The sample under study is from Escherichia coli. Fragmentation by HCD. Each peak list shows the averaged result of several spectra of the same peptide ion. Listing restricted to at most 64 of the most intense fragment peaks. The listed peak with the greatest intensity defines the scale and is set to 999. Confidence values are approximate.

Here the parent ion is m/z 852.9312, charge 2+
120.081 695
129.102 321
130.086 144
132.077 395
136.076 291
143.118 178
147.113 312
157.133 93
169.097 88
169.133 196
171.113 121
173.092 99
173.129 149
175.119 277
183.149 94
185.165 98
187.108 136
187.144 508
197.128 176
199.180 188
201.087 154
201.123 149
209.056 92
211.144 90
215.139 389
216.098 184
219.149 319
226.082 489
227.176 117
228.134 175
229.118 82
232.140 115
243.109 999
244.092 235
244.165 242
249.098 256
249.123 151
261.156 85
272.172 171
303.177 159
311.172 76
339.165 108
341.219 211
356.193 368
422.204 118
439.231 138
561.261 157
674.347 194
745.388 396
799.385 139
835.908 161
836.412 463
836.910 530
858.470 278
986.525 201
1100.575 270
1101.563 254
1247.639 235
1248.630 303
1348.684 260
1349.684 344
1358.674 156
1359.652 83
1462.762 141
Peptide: NQLTFN[Deamidated]QIALEEAGR
Assignment confidence: 0.99
Monoisotopic mass: 1703.8479 Da
Labelled peaks: 175.12 = y1 | 232.14 = y2 | 303.18 = y3 | 561.26 = y5 | 674.35 = y6 | 745.39 = y7 | 858.47 = y8 | 986.53 = y9 | 1101.56 = y10 | 1248.63 = y11 | 1349.68 = y12 | 1462.76 = y13 | 243.11 = b2 | 356.19 = b3 | 226.08 = b2-NH3 | 339.17 = b3-NH3 | 439.23 = b4-H2O | 120.08 = imm F